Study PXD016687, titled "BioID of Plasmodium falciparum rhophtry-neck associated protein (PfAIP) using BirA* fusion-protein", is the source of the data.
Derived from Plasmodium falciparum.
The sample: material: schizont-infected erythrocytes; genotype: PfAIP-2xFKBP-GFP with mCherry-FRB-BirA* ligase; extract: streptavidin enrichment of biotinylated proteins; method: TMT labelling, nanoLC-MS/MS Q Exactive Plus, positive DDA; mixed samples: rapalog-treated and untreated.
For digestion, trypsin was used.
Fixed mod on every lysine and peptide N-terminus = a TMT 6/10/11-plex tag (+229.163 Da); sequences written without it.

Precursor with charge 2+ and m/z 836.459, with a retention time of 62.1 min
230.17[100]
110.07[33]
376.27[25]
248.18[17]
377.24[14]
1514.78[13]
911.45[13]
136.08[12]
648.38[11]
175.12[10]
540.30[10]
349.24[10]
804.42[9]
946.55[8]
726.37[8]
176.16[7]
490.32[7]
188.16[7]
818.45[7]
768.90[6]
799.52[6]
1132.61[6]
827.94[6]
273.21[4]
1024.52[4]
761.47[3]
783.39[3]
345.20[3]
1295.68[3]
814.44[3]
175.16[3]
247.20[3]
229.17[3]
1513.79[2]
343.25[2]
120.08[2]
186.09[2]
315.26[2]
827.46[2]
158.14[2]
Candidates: {"FYGEGQIGTNK": 0.99}
PTMs: only the fixed ones
Chemical formula: C70[13C]8H120N16[15N]2O22
Bond coverage: 8 of 10
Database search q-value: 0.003
Protein: Plasmepsin IV (PMIV, Q8IM16)
Protein positions: 137-147
Organism: Plasmodium falciparum
Neutral mass: 1670.903 Da
Specificity: one end was not made by the enzyme
Residues whose order the peaks leave open: G3-E4, G8-T9
Annotation:
immonium F	120.08
immonium Y	136.08
whole tag	230.17
a1	349.24
y1	376.27
b1	377.24
y2	490.32
b2	540.30
y4	648.38
b4	726.37
y5	761.47
b5	783.39
p-H2O++	827.46
p-NH3++	827.94
b6	911.45
y7	946.55
b7	1024.52
y9	1132.61
y10	1295.68